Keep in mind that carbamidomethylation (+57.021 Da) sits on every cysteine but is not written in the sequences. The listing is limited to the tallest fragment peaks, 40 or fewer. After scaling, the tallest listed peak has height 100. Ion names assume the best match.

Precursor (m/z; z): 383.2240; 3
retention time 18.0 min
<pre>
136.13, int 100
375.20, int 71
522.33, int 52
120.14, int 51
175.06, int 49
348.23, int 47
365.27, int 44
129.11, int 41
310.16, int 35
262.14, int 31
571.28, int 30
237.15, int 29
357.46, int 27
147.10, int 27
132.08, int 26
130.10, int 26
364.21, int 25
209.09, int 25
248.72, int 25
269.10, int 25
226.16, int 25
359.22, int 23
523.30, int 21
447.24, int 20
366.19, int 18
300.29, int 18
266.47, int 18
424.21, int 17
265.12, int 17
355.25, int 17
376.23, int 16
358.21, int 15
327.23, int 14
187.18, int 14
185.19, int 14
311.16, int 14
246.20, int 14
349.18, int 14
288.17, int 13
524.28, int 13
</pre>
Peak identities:
m/z 129.11: y1-H2O
m/z 147.10: y1
m/z 265.12: a2 or y4^2
m/z 310.16: b6^2
m/z 357.46: y6^2
m/z 364.21: b3
Call: (+42.01)-LHAAIARPEK [75%]
Precursor neutral mass: 1146.650 Da

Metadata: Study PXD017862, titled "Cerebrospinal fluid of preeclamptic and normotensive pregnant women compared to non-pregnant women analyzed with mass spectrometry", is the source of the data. Source species: Homo sapiens. CSF (1 mL) taken before anesthetic administration, centrifuged within one hour, stored at -80 °C; label-free LC-MS/MS on an Orbitrap Fusion Lumos. The sample: material: cerebrospinal fluid; clinical group: preeclampsia. Cleaved with trypsin. Instrument for these spectra: Orbitrap Fusion Lumos. Expect fragment mass errors of up to 0.5 m/z.